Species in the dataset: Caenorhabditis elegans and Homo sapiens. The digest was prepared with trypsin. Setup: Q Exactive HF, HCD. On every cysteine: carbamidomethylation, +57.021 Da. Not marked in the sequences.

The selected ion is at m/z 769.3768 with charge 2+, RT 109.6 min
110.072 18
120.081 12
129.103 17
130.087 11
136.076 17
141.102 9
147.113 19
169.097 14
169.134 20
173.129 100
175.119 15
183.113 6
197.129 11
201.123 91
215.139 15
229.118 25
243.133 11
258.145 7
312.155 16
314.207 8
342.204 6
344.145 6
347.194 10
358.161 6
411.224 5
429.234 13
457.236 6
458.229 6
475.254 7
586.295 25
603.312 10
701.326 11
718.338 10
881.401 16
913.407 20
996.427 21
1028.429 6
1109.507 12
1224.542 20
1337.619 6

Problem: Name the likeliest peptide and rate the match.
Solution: SLLDLDYDQQAEK (confidence 0.99)

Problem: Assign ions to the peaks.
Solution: 147.11 y_1 +K, 347.19 y_3 +AE, 475.25 y_4 +Q, 603.31 y_5 +Q, 718.34 y_6 +D, 881.40 y_7 +Y, 996.43 y_8 +D, 1109.51 y_9 +L, 1224.54 y_10 +D, 1337.62 y_11 +L, 201.12 b_2 +SL, 314.21 b_3 +L, 429.23 b_4 +D, 129.10 y_1-H2O, 130.09 y_1-NH3, 258.15 y_2-H2O, 457.24 y_4-H2O, 458.23 y_4-NH3, 183.11 b_2-H2O, 411.22 b_4-H2O, 173.13 a_2, 229.12 int. LD, 342.20 int. LLD, 344.15 int. DLD, 136.08 imm. Y

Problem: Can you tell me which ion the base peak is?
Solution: Peak at m/z 173.129, assigned a_2: the first 2 residues (SL), charge 1+, minus CO.

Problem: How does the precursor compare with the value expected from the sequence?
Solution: The computed m/z is 769.3727; the error is therefore +5.4 ppm.

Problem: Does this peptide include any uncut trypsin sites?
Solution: No, none.